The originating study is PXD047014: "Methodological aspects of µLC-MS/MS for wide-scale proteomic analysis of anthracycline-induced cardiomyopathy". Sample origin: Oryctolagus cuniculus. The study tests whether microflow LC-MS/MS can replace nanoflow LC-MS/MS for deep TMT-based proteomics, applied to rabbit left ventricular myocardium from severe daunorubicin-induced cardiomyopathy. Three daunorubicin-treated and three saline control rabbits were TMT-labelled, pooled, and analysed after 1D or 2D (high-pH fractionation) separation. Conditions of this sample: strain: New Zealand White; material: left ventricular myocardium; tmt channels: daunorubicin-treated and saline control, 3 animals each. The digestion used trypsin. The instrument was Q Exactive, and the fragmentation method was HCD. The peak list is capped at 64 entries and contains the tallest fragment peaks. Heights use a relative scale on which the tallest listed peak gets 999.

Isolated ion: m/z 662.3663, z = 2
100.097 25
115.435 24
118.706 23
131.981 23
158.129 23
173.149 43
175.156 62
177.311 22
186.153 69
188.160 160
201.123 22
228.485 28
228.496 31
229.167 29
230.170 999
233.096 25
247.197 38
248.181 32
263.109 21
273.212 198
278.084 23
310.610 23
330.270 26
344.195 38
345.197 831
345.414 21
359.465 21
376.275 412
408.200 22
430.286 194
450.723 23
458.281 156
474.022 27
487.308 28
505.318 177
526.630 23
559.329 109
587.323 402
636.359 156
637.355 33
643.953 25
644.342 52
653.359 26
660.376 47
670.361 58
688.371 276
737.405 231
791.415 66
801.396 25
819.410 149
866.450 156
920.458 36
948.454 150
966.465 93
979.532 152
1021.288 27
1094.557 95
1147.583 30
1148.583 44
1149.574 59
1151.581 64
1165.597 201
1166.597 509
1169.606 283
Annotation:
mz,ion
376.275,y1
505.318,y2
636.359,y3
866.450,y5
979.532,y6
345.197,b1
458.281,b2
559.329,b3
688.371,b4
819.410,b5
948.454,b6
487.308,y2-H2O
670.361,b4-H2O
801.396,b5-H2O
430.286,a2
660.376,a4
791.415,a5
920.458,a6
653.359,precursor-H2O++
230.170,intact tag
Top hit: [TMT6plex]-N[Deamidated]LTEMEK[TMT6plex] (prob. 0.99)
Elemental formula: C51[13C]8H100N10[15N]2O19S
Error: +1.7 ppm
Bonds covered: 6 of 6
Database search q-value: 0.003
Measured neutral mass: 1322.718 Da